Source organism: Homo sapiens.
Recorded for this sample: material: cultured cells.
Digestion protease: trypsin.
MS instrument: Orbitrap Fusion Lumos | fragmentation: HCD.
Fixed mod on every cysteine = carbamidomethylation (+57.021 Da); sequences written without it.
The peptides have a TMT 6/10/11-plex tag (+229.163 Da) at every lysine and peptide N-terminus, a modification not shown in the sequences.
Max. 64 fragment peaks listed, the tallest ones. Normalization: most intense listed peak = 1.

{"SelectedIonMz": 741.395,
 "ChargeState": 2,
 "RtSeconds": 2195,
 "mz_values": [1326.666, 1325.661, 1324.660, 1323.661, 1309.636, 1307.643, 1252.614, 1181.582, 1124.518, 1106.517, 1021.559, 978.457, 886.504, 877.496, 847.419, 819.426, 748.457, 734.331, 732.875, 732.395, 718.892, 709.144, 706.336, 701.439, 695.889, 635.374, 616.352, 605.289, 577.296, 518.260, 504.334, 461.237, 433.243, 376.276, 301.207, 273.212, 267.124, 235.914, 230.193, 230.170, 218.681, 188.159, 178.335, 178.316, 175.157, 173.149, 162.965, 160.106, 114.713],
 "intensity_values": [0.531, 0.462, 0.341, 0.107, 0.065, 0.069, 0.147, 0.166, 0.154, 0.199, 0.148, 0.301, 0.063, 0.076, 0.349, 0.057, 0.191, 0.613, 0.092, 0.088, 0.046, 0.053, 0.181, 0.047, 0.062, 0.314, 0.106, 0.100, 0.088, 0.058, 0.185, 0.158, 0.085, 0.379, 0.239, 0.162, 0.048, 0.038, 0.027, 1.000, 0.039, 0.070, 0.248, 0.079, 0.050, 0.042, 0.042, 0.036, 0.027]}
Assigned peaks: 230.170 (intact tag), 273.212 (a1+), 301.207 (b1+), 376.276 (y1+), 433.243 (a2+), 461.237 (b2+), 504.334 (y2+), 518.260 (b3+), 577.296 (a4+), 605.289 (b4+), 635.374 (y3+), 706.336 (a5+), 732.395 (parent-H2O++), 734.331 (b5+), 748.457 (y4+), 819.426 (a6+), 847.419 (b6+), 877.496 (y5+), 978.457 (b7+), 1021.559 (y7+), 1106.517 (b8+), 1181.582 (y8+)
Matches:
1) ACGSEIMQK | 0.99
Modifications: only the fixed ones
Molecular formula: C56[13C]8H110N14[15N]2O19S2
Monoisotopic mass: 1480.7784 Da
Explained intensity: 62%
Bonds covered: 8 of 8
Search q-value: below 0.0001
Organism: Homo sapiens
Stretches of unproven order: none